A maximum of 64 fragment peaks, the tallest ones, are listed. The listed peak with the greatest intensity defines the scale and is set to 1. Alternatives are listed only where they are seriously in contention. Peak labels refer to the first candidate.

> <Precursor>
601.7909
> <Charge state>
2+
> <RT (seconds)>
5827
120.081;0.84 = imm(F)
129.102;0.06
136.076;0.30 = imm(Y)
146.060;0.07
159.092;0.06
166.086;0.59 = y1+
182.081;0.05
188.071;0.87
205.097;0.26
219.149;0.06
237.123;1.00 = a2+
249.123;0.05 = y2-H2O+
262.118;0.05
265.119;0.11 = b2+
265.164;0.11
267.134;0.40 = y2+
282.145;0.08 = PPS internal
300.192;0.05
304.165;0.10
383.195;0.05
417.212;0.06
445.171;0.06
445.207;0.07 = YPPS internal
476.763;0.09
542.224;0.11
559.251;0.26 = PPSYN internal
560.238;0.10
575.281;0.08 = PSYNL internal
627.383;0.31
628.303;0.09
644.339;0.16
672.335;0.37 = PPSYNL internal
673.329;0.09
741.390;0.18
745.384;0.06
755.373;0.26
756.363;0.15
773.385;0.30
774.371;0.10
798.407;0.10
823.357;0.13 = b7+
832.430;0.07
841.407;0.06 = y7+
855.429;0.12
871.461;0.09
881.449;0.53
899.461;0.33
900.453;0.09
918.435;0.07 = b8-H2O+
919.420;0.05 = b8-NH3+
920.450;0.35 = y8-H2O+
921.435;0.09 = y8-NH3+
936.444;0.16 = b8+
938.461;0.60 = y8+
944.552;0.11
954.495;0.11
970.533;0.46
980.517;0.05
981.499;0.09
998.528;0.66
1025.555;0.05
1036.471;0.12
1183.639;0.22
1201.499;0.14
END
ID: TYPPSYNLTF (confidence 0.99)
PTMs: none
Explained intensity: 44%
Protein's organism: Homo sapiens
Probably co-isolated: NERDLLGTVW/2 at m/z 601.81, with 205.097 -> y1+; 304.165 -> y2+; 628.303 -> b5+; 741.390 -> b6+; 798.407 -> b7+; 899.461 -> b8+; 998.528 -> b9+

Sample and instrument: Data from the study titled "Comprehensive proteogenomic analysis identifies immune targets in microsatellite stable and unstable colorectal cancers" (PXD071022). organism=Homo sapiens. Experimental condition: material: primary tumor tissue (sigmoid colon); clinical group: colon adenocarcinoma; extract: HLA class I peptides (W6/32 immunoprecipitation). No protease digestion was performed before the peptides were measured. MS used: Orbitrap Ascend.